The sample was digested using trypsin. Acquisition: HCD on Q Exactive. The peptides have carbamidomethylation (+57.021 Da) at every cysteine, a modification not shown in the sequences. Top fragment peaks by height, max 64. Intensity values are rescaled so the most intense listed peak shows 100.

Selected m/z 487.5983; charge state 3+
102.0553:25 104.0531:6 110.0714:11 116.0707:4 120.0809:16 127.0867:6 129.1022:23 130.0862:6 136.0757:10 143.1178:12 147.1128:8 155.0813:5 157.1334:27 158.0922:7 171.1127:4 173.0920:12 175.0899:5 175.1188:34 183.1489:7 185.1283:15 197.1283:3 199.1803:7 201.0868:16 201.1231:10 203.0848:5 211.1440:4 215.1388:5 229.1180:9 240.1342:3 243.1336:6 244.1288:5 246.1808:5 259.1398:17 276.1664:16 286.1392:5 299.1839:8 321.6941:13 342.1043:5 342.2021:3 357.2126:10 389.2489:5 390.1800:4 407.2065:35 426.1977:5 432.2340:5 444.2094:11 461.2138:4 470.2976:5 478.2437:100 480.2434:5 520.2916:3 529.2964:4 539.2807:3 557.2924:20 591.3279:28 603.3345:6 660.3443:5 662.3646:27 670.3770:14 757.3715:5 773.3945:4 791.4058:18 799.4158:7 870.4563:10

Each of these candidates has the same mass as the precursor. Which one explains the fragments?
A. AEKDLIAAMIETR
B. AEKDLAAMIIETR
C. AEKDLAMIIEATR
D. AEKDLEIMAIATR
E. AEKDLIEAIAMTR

Best fit: E
Ion types: b and y; matched: 7 for A, 5 for B, 5 for C, 7 for D and 13 for E.

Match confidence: confident
Annotated peaks:
  102.0553 imm. E
  104.0531 imm. M
  157.1334 int(AI-CO)
  158.0922 y1-NH3
  173.0920 a2
  175.0899 int(AM-CO)
  175.1188 y1
  185.1283 int(AI)
  201.0868 b2
  201.1231 int(DL-CO)
  203.0848 int(AM)
  215.1388 int(IE-CO)
  229.1180 int(DL)
  243.1336 int(IE)
  244.1288 int(KD)
  259.1398 y2-NH3
  276.1664 y2
  342.2021 int(DLI)
  357.2126 int(KDL)
  390.1800 y3-NH3
  407.2065 y3
  426.1977 b4-H2O
  444.2094 b4
  461.2138 y4-NH3
  470.2976 int(KDLI)
  478.2437 y4
  529.2964 a5
  539.2807 b5-H2O
  557.2924 b5
  591.3279 y5
  662.3646 y6
  670.3770 b6
  773.3945 y7-H2O
  791.4058 y7
  799.4158 b7
  870.4563 b8